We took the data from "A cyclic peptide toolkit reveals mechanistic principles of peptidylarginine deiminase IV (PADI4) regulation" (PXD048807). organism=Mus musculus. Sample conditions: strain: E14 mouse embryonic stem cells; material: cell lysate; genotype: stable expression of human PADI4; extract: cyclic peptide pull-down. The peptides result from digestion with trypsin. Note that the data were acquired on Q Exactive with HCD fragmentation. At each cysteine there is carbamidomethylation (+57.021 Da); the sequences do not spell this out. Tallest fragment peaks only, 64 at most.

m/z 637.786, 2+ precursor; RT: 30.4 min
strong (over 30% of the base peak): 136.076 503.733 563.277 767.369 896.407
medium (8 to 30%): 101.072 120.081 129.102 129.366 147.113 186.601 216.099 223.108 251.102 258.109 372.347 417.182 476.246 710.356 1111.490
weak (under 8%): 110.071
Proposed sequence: YSQEGFSGSGQK (99%)
Molecular formula: C54H79N15O21
Calculated mass: 1273.5575 Da
Matched intensity: 88%
Bond coverage: 7 of 11
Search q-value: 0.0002
Neutral mass: 1273.557 Da
Residues the ladder does not order: G5-F6, G8-Q11
Peaks accounted for: 101.072 = imm(Q); 120.081 = imm(F); 129.102 = y1-H2O; 136.076 = imm(Y); 147.113 = y1; 216.099 = int(SQ); 223.108 = a2; 251.102 = b2; 258.109 = int(QE); 476.246 = y5; 503.733 = y10-H2O(2+); 563.277 = y6; 767.369 = y8; 896.407 = y9; 1111.490 = y11